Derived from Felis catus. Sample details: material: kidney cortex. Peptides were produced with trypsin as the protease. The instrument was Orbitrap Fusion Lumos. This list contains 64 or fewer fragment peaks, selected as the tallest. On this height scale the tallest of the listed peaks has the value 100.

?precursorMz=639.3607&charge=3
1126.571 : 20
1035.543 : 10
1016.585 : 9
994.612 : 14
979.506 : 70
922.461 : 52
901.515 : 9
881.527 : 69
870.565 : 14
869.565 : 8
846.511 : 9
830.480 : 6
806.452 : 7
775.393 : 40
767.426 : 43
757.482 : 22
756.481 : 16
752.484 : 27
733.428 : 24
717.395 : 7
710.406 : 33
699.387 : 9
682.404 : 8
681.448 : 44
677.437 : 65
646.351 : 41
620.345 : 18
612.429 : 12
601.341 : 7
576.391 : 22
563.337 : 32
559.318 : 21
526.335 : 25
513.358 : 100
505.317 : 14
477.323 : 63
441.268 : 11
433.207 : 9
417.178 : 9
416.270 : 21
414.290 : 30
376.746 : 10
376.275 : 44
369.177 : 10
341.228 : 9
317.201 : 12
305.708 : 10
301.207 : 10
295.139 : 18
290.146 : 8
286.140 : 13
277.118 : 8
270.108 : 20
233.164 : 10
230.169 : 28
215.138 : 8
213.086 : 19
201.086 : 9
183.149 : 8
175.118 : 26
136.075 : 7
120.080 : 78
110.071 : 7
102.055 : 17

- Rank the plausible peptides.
  [TMT6plex]-ALVPAAELFESGVIDR
Estimated probability: 99%

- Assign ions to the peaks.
  b3 513.358
imm. F 120.080
b7 881.527
y8 922.461
b5 681.448
y6 646.351
y7 775.393
b2 414.290
tag ion 230.169
b6 752.484
y1 175.118
y5 559.318
imm. E 102.055
b8 994.612
y9 1035.543
internal-PAAE 369.177
b1 301.207
y2 290.146
Probably co-isolated: [TMT6plex]-ALESSIAPIVIFASNR (3+, m/z 639.71): b5 717.395, y7 806.452, b6 830.480, b7 901.515, y9 1016.585